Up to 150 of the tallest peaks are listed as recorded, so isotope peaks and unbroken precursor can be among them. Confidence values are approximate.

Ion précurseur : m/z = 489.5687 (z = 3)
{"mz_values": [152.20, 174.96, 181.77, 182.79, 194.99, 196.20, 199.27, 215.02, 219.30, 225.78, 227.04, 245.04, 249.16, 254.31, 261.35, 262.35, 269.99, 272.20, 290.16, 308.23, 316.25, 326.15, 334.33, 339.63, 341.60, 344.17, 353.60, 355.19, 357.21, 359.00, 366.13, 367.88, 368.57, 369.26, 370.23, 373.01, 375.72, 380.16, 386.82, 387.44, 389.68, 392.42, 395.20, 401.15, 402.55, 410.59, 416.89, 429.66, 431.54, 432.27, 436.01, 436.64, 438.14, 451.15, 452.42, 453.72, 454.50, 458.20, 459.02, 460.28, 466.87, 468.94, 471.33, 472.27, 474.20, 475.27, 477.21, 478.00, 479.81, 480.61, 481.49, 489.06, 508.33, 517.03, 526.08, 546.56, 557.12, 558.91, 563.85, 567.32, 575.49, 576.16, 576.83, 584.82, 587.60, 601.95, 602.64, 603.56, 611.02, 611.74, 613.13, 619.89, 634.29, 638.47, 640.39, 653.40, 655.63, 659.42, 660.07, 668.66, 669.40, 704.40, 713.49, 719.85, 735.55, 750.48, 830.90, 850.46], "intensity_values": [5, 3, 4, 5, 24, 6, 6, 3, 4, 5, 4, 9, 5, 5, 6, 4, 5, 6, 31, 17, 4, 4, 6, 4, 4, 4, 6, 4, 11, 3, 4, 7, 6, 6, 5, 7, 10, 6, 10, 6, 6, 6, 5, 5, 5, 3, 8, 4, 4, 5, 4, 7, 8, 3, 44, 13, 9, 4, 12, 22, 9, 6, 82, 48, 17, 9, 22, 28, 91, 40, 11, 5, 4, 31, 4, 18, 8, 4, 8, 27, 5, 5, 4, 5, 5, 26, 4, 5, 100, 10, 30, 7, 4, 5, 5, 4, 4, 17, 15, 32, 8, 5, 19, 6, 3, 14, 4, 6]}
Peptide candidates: no peptide assigned

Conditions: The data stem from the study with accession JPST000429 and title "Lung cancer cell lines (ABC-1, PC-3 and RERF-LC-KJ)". Source species: Homo sapiens. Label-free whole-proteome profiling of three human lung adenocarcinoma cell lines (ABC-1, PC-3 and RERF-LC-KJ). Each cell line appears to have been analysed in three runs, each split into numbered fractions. Experimental condition: strain: PC-3; material: cells; health: lung adenocarcinoma. Protease for the digest: trypsin. Fragment spectra were generated by CID and measured on LTQ Orbitrap. Fragment m/z values are accurate only to about 0.5.